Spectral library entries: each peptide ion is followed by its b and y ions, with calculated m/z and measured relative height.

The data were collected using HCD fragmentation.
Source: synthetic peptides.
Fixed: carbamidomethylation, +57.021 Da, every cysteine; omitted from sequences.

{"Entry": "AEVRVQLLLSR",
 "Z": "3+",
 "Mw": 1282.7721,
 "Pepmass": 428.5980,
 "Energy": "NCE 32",
 "mz": [175.119,188.121,201.087,228.632,244.663,262.151,278.166,300.155,342.195,375.235,398.737,456.257,488.319,492.819,542.353,555.325,555.338,601.403,606.875,683.383,729.462,796.468,828.530],
 "int": [15,1,17,1,1,12,1,1,3,37,1,5,26,12,100,4,4,12,30,15,4,8,5],
 "ion": ["y1","y3++","b2","b4++","y4++","y2","b5++","b3","b6++","y3","b7++","b4","y4","y8++","y9++","b5","b10++","y5","y10++","b6","y6","b7","y7"]}

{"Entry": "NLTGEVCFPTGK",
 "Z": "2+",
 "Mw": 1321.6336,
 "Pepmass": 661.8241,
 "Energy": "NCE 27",
 "mz": [147.113,204.134,228.134,305.182,329.182,402.235,515.246,548.261,549.303,604.803,614.314,709.334,808.402,937.445,994.466,1095.514],
 "int": [4,5,47,4,13,33,3,12,13,4,3,24,24,10,62,100],
 "ion": ["y1","y2","b2","y3","b3","y4","b5","y10++","y5","y11++","b6","y6","y7","y8","y9","y10"]}

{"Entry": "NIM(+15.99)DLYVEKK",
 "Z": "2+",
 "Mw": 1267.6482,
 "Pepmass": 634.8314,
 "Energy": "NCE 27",
 "mz": [147.113,228.134,275.208,375.170,404.250,490.197,503.319,521.268,577.810,666.382,766.344,779.466,865.412,894.493,994.455,1041.529],
 "int": [14,45,32,20,18,16,18,41,39,28,9,26,6,49,5,100],
 "ion": ["y1","b2","y2","b3","y3","b4","y4","y8++","y9++","y5","b6","y6","b7","y7","b8","y8"]}

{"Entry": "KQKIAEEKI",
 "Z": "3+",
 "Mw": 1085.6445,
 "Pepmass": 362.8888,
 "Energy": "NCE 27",
 "mz": [132.102,257.161,260.197,385.256,389.239,414.235,479.782,518.282,589.319,698.420,702.403,827.462],
 "int": [47,24,46,27,37,23,17,38,100,11,20,31],
 "ion": ["y1","b2","y2","b3","y3","b7++","y8++","y4","y5","b6","y6","b7"]}